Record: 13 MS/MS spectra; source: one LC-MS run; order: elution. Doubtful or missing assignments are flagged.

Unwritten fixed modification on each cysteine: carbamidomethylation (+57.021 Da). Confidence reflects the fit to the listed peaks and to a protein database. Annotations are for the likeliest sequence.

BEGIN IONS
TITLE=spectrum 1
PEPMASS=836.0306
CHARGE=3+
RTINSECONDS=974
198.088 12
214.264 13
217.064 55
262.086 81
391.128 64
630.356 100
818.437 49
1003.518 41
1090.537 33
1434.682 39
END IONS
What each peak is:
- y6, 630.356
- b2, 262.086
- b3, 391.128
- y8, 818.437
- y11, 1003.518
- y16, 1434.682
- b2-CH4SO, 198.088
Proposed peptides: {"M[Oxidation]NESEADAAHGESASGGASTPTGLSR": "90%"}
Molecular formula: C97H156N32O44S | Monoisotopic mass: 2505.0674 Da | Order not shown by the fragments: M1-N2, S4-H10, G11-S15, G16-A18, S19-T20, P21-R26

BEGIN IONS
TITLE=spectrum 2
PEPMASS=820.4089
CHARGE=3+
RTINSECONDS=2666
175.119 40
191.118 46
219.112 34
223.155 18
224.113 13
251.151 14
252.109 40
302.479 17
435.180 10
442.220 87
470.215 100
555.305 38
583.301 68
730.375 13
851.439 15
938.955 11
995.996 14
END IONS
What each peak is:
- b4, 470.215
- a4, 442.220
- b5, 583.301
- a2, 191.118
- internal NH, 252.109
- y1, 175.119
- a5, 555.305
- b2, 219.112
- internal HI-CO, 223.155
- y8-NH3, 851.439
- internal HI, 251.151
- internal NH-CO, 224.113
- b6, 730.375
- y18^2, 938.955
Proposed peptides: {"AFNHIFASEITSDGTPAGTPNRR": "45%", "AFNHIYAAEITSDGTPAGTPNRR": "15%"}

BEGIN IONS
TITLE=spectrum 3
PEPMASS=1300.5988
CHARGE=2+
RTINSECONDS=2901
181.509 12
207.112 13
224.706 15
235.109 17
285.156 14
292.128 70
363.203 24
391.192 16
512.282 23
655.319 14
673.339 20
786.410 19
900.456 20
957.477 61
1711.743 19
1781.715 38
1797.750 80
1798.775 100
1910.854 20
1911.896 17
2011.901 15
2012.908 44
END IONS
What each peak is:
- b3, 292.128
- y8, 957.477
- a4, 363.203
- y4, 512.282
- y7, 900.456
- b8-H2O, 786.410
- b2, 235.109
- b4, 391.192
- internal GVQ, 285.156
- a2, 207.112
Proposed peptides: {"SFGVQATISNCSNNYGPYQHVEK": "90%"}
Molecular formula: C112H166N32O38S | Monoisotopic mass: 2599.1762 Da | Order not shown by the fragments: S1-F2, Q5-Y15, P17-Q19, H20-K23

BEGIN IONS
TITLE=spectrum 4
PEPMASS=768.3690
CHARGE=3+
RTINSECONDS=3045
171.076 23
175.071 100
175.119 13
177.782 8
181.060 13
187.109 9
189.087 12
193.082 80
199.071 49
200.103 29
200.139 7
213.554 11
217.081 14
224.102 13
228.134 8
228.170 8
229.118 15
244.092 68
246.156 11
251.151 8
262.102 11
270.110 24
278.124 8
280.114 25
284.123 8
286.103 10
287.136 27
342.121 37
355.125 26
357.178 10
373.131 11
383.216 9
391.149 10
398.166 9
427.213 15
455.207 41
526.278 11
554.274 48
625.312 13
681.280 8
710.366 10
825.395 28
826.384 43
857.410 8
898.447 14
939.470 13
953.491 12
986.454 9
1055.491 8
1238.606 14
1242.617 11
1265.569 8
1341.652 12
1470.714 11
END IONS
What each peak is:
- y2-H2O, 175.071
- y2, 193.082
- internal ES-H2O, 199.071
- b5, 554.274
- b8, 826.384
- b4, 455.207
- b3, 342.121
- internal AGA, 200.103
- y3, 280.114
- a4, 427.213
- internal VE, 229.118
- internal ES, 217.081
- b18^2, 898.447
- b6, 625.312
- b9, 939.470
- internal ES-CO, 189.087
- y3-H2O, 262.102
- a5, 526.278
- y4-H2O, 391.149
- internal GAVE, 357.178
- internal HL, 251.151
- y13, 1265.569
- b3-CH4SO, 278.124
- internal NI, 228.134
- internal NI-CO, 200.139
Proposed peptides: {"M[Oxidation]GHLVASNIVDASREAGAVESSS": "90%"}
Molecular formula: C93H155N29O37S | Monoisotopic mass: 2302.0859 Da | Order not shown by the fragments: M1-H3, S7-N8, D11-A18, V19-E20

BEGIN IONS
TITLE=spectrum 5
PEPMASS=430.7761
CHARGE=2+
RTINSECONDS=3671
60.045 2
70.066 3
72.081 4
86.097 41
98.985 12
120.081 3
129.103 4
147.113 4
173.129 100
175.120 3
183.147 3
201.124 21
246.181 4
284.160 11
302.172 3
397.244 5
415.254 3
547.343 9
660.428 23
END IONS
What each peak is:
- a2, 173.129
- imm. L/I, 86.097
- y6, 660.428
- b2, 201.124
- internal LST-H2O, 284.160
- y5, 547.343
- y1, 147.113
- imm. V, 72.081
- y2, 246.181
- y1-H2O, 129.103
- internal ILST, 415.254
- internal LST, 302.172
- a1, 60.045
Proposed peptides: {"SILSTLVK": "99%"}
Molecular formula: C39H73N9O12 | Monoisotopic mass: 859.5379 Da | Order not shown by the fragments: S1-I2, S4-L6

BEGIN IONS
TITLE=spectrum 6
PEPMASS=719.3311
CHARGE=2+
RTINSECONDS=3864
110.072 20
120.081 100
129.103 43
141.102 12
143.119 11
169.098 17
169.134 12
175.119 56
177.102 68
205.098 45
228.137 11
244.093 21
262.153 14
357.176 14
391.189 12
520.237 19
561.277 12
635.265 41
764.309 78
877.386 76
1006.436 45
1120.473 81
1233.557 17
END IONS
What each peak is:
- imm. F, 120.081
- y9, 1120.473
- y6, 764.309
- y7, 877.386
- a2, 177.102
- y1, 175.119
- y8, 1006.436
- b2, 205.098
- y5, 635.265
- internal NE, 244.093
- y4, 520.237
- y10, 1233.557
- y2, 262.153
- internal INE, 357.176
- b5, 561.277
- y3, 391.189
- internal IN, 228.137
Proposed peptides: {"GFINEIEDEESR": "99%"}
Molecular formula: C60H92N16O25 | Monoisotopic mass: 1436.6420 Da | Order not shown by the fragments: G1-F2

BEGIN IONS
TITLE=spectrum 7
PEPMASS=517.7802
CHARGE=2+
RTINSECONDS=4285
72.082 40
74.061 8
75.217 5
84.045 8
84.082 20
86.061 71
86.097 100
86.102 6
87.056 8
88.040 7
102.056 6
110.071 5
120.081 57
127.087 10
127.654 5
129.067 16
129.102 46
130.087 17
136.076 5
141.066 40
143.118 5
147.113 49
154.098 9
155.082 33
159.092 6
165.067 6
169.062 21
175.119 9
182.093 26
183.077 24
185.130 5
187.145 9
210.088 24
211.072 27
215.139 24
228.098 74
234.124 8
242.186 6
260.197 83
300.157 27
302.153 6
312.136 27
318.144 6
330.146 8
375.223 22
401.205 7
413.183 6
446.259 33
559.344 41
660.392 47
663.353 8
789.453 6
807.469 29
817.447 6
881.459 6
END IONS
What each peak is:
- imm. L/I, 86.097
- y2, 260.197
- b2, 228.098
- a1, 86.061
- imm. F, 120.081
- y1, 147.113
- y6, 660.392
- y1-H2O, 129.102
- y5, 559.344
- y4, 446.259
- y7, 807.469
- internal IAD, 300.157
- b2-NH3, 211.072
- b2-H2O, 210.088
- internal TI, 215.139
- y3, 375.223
- imm. K-NH3, 84.082
- y1-NH3, 130.087
- internal TI-CO, 187.145
- imm. N, 87.056
- imm. T, 74.061
- imm. D, 88.040
- internal TIAD, 401.205
- y2-H2O, 242.186
- y7-H2O, 789.453
- internal IA, 185.130
Proposed peptides: {"[Acetyl]-ANFTIADLK": "75%", "[Acetyl]-ANFTIADIK": "25%"}

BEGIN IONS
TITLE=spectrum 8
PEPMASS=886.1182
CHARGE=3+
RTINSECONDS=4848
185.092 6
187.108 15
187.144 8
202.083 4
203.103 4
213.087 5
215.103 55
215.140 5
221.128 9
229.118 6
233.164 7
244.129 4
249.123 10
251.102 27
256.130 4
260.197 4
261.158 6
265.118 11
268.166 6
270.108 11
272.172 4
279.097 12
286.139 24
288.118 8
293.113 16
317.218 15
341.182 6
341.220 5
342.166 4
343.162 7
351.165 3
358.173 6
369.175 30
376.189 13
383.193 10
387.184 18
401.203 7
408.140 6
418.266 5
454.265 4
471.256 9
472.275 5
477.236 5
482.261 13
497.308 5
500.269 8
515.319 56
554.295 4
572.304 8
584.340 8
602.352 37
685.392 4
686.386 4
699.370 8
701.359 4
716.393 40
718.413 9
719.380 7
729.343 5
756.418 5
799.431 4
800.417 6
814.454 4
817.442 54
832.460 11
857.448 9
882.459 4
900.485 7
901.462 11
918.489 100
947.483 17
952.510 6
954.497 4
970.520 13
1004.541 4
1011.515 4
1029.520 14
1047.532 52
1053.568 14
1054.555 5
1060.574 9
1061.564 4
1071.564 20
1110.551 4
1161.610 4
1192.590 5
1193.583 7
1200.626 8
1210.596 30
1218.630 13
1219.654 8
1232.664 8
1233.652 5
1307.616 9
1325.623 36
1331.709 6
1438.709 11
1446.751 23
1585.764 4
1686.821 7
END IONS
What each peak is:
- y9, 918.489
- y5, 515.319
- b2, 215.103
- y8, 817.442
- y10, 1047.532
- y7, 716.393
- y6, 602.352
- y12, 1325.623
- b4-H2O, 369.175
- y11, 1210.596
- internal DY-CO, 251.102
- b3, 286.139
- b13, 1446.751
- b10, 1071.564
- b4, 387.184
- internal YE, 293.113
- y3, 317.218
- a2, 187.108
- y10-H2O, 1029.520
- b9, 970.520
- b5-H2O, 482.261
- internal FLD, 376.189
- b11, 1218.630
- internal DY, 279.097
- internal DAT-H2O, 270.108
- internal YE-CO, 265.118
- y13, 1438.709
- y9-NH3, 901.462
- internal TF, 249.123
- internal INDK, 471.256
- y12-H2O, 1307.616
- internal TF-CO, 221.128
- b5, 500.269
- y6-H2O, 584.340
- y7-NH3, 699.370
- internal DAT, 288.118
- b11-H2O, 1200.626
- internal TI-CO, 187.144
- internal FL-CO, 233.164
- y11-H2O 13C, 1193.583
- y9-H2O, 900.485
- internal DATI, 401.203
- y15, 1686.821
- internal IND, 343.162
- internal NDK, 358.173
- internal FL, 261.158
- internal SP, 185.092
- internal LD, 229.118
- b9-H2O, 952.510
- b12, 1331.709
- internal DYE, 408.140
- y8-NH3, 800.417
- b7, 729.343
- internal TI, 215.140
- a5, 472.275
- y4, 418.266
- y5-H2O, 497.308
- y11-H2O, 1192.590
- internal TFLD, 477.236
- y14, 1585.764
- internal PTG, 256.130
- internal TT, 203.103
- internal NS, 202.083
- y2, 260.197
- internal DK, 244.129
- y8-H2O, 799.431
Proposed peptides: {"VDATINDKLTFLDYETTNSPTGLK": "99%"}
Molecular formula: C117H186N28O42 | Monoisotopic mass: 2655.3279 Da | Order not shown by the fragments: V1-D2, N6-D7, K8-L9, L23-K24

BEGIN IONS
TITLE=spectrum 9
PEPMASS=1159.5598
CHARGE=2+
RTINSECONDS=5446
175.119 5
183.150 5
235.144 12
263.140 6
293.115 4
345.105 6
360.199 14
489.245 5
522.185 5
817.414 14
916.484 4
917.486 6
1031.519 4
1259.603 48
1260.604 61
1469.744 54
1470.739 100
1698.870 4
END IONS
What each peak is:
- y12 13C, 1260.604
- y14, 1469.744
- y12, 1259.603
- y3, 360.199
- y8, 817.414
- a2, 235.144
- b2, 263.140
- internal NDD, 345.105
- internal YEND, 522.185
- y1, 175.119
- y4, 489.245
- y10, 1031.519
- internal YE, 293.115
- y9, 916.484
Proposed peptides: {"VYENDDLPLPMDVTGAVEGQR": "90%"}
Molecular formula: C99H156N26O36S | Monoisotopic mass: 2317.0896 Da | Order not shown by the fragments: V1-Y2, E3-L7, P8-L9, P10-M11, T14-V17, G19-Q20

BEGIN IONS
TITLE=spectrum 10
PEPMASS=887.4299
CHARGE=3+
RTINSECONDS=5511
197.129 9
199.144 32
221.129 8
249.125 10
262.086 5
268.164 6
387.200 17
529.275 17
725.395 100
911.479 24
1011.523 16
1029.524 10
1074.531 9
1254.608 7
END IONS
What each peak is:
- y7, 725.395
- b2, 199.144
- y8, 911.479
- y5, 529.275
- y3, 387.200
- b10, 1011.523
- y9, 1074.531
- internal PV, 197.129
- b12, 1254.608
- internal PVA, 268.164
- internal NM[Oxidation], 262.086
Proposed peptides: {"VVVSDGGHFIGWANM[Oxidation]YWPVAAPDR": "90%"}
Molecular formula: C123H174N32O33S | Monoisotopic mass: 2659.2642 Da | Order not shown by the fragments: V3-I10, G11-W12, A13-M15, P18-V19, P22-R24

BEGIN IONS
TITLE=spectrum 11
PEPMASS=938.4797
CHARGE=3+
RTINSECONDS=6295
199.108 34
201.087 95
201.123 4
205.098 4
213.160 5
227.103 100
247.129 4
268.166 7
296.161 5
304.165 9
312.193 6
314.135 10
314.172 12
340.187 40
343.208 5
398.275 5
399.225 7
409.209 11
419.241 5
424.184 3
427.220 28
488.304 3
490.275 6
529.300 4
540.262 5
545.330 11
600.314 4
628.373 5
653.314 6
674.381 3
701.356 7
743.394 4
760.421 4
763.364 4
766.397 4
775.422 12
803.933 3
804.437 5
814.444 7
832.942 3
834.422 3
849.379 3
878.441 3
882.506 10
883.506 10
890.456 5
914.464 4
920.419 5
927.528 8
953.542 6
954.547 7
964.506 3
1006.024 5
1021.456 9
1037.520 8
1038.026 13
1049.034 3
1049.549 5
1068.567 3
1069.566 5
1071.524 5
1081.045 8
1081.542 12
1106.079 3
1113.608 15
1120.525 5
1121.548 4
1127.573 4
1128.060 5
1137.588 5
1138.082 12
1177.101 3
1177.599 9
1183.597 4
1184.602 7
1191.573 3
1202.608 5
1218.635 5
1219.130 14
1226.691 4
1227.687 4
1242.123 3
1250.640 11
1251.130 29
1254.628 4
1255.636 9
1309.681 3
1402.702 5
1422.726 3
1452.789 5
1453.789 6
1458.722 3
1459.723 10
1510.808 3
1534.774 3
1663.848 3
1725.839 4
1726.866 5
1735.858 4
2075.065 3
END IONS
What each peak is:
- b2, 201.087
- internal IPE, 340.187
- internal PEIS, 427.220
- y22-CH4SO^2 13C, 1219.130
- y18^2 13C, 1038.026
- b3, 314.172
- y19^2 13C, 1081.542
- y20^2 13C, 1138.082
- y7, 775.422
- y22^2, 1250.640
- y5, 545.330
- internal SPE, 314.135
- y18^2, 1037.520
- y19^2, 1081.045
- internal PEISPE, 653.314
- internal GKLV, 398.275
- y20^2, 1137.588
- y8, 890.456
- y22-CH4SO^2, 1218.635
- b3-H2O, 296.161
- b5, 540.262
- y2, 247.129
- y13, 1534.774
- y14, 1663.848
- y4, 488.304
- y6, 674.381
- y22-NH3^2, 1242.123
Proposed peptides: {"EAIPEISPEIAELM[Oxidation]REVDTEGKLVE": "99%"}
Molecular formula: C121H201N29O45S | Monoisotopic mass: 2812.4052 Da | Order not shown by the fragments: E1-A2, P4-E5, P8-A11, L13-V17, K22-L23, V24-E25

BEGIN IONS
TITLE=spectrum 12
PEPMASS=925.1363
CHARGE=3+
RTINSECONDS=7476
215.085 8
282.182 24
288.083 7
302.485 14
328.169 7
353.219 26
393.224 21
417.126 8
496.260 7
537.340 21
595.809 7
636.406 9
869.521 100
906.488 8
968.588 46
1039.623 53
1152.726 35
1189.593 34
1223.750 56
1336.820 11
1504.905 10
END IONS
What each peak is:
- y10, 1189.593
- y3, 393.224
- y7, 906.488
Proposed peptides: {"ALDGDEISVLITELDPADERLDAFR": "60%"}
Further peaks fit a co-eluting peptide: MTLPAIALAVPVIGQLSR [z=2] - y8 869.521, y9 968.588, y10 1039.623, y12 1223.750

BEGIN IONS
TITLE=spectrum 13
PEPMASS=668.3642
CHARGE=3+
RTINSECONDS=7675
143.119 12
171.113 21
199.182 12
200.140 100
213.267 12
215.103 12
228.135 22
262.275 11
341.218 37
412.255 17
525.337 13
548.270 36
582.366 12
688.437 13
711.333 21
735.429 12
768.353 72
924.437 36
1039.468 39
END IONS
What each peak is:
- a2, 200.140
- y7, 768.353
- y10, 1039.468
- b3, 341.218
- y9, 924.437
- y5, 548.270
- b2, 228.135
- internal AV, 171.113
- y6, 711.333
- b4, 412.255
- b6, 582.366
- internal AV-CO, 143.119
- internal VD, 215.103
Proposed peptides: {"NLIAVAIGIVDGVGYGENTK": "90%"}
Molecular formula: C89H147N23O29 | Monoisotopic mass: 2002.0735 Da | Order not shown by the fragments: N1-L2, V5-A6, I7-V10, G12-V13, G16-K20

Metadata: The sample under study is from Microbacterium sp. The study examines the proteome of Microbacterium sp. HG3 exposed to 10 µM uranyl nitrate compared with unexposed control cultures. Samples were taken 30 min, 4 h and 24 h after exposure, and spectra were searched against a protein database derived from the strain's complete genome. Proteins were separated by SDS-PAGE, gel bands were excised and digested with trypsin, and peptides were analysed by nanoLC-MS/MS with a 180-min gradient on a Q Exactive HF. Experimental condition: strain: HG3. Proteins were proteolysed with trypsin. The instrument in this experiment was Q Exactive HF.